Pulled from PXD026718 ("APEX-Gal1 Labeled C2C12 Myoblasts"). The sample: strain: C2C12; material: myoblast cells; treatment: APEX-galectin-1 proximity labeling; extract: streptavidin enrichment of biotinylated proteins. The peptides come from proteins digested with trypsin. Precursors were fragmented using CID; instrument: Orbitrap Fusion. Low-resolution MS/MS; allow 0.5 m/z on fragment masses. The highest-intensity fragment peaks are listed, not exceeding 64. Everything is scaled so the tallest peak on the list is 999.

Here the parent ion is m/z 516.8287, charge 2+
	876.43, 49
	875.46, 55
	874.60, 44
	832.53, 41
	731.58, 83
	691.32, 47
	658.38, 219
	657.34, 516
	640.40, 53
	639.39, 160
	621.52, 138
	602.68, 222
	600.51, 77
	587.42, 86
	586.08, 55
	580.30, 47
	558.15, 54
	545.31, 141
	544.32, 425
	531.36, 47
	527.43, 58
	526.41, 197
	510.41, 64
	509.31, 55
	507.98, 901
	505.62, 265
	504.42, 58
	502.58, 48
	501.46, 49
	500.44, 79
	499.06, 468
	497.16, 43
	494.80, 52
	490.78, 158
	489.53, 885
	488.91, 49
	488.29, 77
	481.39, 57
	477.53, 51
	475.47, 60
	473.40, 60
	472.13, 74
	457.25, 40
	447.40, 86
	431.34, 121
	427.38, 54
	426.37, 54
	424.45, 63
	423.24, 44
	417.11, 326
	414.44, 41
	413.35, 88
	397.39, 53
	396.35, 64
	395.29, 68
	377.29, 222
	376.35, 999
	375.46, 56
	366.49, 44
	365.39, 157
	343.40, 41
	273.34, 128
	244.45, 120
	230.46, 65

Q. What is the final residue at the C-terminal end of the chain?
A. K, that is, lysine.

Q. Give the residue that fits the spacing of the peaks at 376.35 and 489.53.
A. Measured gap 113.18 versus residue mass 113.08: a match to leucine or isoleucine (L/I).

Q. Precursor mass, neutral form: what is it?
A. First m/z − 1.00728, then × 2: 1031.643 Da.

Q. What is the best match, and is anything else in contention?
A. SLTEILK[TMT6plex]
Estimated probability: 0.98
Alternatives: n/a

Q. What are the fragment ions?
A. y1+ 376.35, y1+ isotope 377.29, b4-H2O+ 413.35, y5++ 417.11, b4+ 431.34, y2+ 489.53, prec-H2O++ 507.98, b5-H2O+ 526.41, b5-H2O+ isotope 527.43, b5+ 544.32, b5+ isotope 545.31, y3+ 602.68, b6-H2O+ 639.39, b6-H2O+ isotope 640.40, b6+ 657.34, b6+ isotope 658.38, y4+ 731.58, y5+ 832.53

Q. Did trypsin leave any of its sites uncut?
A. There are none.

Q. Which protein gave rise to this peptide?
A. Receptor tyrosine-protein kinase erbB-2 (Erbb2, P70424), residues 145 to 151; the same sequence is also encoded elsewhere (other genes: 1).

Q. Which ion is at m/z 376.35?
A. m/z 376.35 is identified as y1+, representing the last residue (K), charge 1+.

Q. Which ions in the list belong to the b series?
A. b4, b5 and b6.